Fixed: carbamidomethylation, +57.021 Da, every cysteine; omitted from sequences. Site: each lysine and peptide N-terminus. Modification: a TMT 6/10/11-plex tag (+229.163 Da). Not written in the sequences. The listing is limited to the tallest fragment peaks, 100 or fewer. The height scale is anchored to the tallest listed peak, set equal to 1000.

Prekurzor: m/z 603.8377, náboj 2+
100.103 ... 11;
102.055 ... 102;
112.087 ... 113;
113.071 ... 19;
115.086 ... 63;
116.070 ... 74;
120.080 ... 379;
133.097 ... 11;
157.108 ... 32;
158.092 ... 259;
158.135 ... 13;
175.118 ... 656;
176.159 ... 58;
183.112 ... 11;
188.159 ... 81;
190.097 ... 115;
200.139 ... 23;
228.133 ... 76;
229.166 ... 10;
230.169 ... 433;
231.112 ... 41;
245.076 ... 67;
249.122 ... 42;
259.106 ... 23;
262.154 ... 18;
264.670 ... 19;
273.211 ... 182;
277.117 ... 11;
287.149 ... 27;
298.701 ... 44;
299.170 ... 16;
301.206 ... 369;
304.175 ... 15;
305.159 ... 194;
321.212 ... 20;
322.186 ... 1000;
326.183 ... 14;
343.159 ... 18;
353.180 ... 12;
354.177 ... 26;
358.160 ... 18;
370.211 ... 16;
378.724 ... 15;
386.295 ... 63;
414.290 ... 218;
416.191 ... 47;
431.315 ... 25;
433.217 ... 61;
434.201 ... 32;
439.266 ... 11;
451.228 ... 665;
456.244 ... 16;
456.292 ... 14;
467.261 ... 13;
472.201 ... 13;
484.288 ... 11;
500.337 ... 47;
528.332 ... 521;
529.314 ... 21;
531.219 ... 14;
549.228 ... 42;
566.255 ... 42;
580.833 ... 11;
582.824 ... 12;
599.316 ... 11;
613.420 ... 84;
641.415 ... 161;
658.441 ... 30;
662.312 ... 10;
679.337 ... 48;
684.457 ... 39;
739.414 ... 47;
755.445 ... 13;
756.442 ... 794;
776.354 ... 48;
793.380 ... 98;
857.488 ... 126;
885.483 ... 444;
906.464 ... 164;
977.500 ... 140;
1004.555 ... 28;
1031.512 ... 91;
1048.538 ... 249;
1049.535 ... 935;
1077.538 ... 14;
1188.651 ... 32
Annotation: 175.118 (y1), 322.186 (y2), 451.228 (y3), 566.255 (y4), 679.337 (y5), 793.380 (y6), 906.464 (y7), 301.206 (b1), 414.290 (b2), 528.332 (b3), 641.415 (b4), 756.442 (b5), 885.483 (b6), 157.108 (y1-H2O), 158.092 (y1-NH3), 304.175 (y2-H2O), 305.159 (y2-NH3), 433.217 (y3-H2O), 434.201 (y3-NH3), 549.228 (y4-NH3), 662.312 (y5-NH3), 776.354 (y6-NH3), 739.414 (b5-NH3), 273.211 (a1), 386.295 (a2), 500.337 (a3), 613.420 (a4), 857.488 (a6), 200.139 (int LN-CO), 228.133 (int LN), 245.076 (int DE), 249.122 (int EF-CO), 259.106 (int EF-H2O), 277.117 (int EF), 343.159 (int NID), 358.160 (int IDE), 456.244 (int LNID), 472.201 (int NIDE), 102.055 (immonium E), 112.087 (immonium R-NH3), 120.080 (immonium F), 230.169 (cleaved tag)
Hits: {"ALNIDEFR": "99%"}
Mods: only the fixed ones; Matched intensity: 76%; Bond coverage: 7 of 7; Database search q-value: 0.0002; Precursor neutral mass: 1205.661 Da; Residues whose order the peaks leave open: none

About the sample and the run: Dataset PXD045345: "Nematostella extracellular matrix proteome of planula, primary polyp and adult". The sample was prepared from Nematostella vectensis. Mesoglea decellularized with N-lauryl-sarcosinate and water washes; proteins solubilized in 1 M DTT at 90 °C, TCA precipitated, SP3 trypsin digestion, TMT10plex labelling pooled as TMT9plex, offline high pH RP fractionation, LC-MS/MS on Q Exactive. Sample details: material: decellularized mesoglea (extracellular matrix). Proteolysis was carried out with trypsin. Recorded on Q Exactive.